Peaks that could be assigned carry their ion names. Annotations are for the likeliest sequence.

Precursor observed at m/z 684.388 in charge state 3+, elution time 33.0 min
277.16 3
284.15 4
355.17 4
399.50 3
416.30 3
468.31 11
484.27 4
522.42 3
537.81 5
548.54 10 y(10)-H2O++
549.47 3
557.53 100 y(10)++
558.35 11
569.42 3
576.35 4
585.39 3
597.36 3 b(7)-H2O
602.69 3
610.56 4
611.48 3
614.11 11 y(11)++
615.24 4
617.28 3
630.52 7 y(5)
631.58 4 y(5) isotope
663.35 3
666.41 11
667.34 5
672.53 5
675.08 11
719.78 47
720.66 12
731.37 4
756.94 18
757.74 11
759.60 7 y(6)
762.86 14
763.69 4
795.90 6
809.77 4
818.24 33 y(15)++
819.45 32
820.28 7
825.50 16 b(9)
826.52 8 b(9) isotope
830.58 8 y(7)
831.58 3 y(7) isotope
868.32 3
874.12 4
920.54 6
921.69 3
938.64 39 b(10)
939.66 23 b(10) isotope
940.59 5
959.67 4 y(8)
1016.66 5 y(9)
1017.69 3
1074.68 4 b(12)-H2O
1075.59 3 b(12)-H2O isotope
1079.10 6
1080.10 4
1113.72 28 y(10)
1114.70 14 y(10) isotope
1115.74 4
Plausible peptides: {"GSGSKPTPLLPGEAETILKR": "good, 90%"}
PTMs: none; Monoisotopic mass: 2050.1423 Da; Share of listed intensity explained: 51%; From protein: Transcription termination/antitermination protein NusG (nusG, Q06795); Residues: 93-112; Organism: Bacillus subtilis; Residues whose order the peaks leave open: G1-K5, P6-L9, T16-R20

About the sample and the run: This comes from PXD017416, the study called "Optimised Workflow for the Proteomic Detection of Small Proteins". The sample derives from Bacillus subtilis subsp. subtilis str. 168. Experimental condition: strain: 168 trp+; material: cells (intracellular proteins); extract: Arg-C digest; method: LTQ Orbitrap Elite, CID. How were the ions fragmented? By CID. Expect fragment mass errors of up to 0.5 m/z.